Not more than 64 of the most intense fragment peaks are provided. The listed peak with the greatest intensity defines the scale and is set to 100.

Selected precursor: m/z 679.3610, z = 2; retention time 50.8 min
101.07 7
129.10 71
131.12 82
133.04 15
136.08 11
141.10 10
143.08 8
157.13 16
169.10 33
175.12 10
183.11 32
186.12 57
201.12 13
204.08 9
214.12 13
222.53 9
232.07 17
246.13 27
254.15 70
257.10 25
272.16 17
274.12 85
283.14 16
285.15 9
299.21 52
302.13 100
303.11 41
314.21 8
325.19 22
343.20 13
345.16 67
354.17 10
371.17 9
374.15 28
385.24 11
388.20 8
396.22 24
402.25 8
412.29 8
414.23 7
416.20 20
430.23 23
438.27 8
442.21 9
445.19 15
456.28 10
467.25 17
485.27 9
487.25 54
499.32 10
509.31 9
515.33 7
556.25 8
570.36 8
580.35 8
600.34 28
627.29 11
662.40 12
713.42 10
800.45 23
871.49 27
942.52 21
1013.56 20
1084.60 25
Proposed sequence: LC(cam)AAAASILGKPAD (confidence 99%)
Mods: carbamidomethylation on C2
Formula: C58H100N16O19S
Calculated monoisotopic mass: 1356.7071 Da
Error: +0.2 ppm
Explained intensity: 57%
Backbone bonds with an ion: 10 of 13
Observed mass: 1356.707 Da
Ion assignments:
y3	302.13
y4	430.23
y5	487.25
y6	600.34
y7	713.42
y8	800.45
y9	871.49
y10	942.52
y11	1013.56
y12	1084.60
b2	274.12
b3	345.16
b4	416.20
b7-H2O	627.29
a2	246.13
a4	388.20
int AAA	214.12
int ASI-H2O	254.15
int ASI	272.16
int AAAA	285.15
int LGK	299.21
int C(cam)AA	303.11
int SIL	314.21
int AASI	343.20
int C(cam)AAA	374.15
int ASIL	385.24
int ILGK	412.29
Imm-C(cam)	133.04

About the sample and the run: The material is from Homo sapiens. The sample: material: liver tissue; method: LC-MS/MS, Q Exactive HF. Fragmentation | HCD.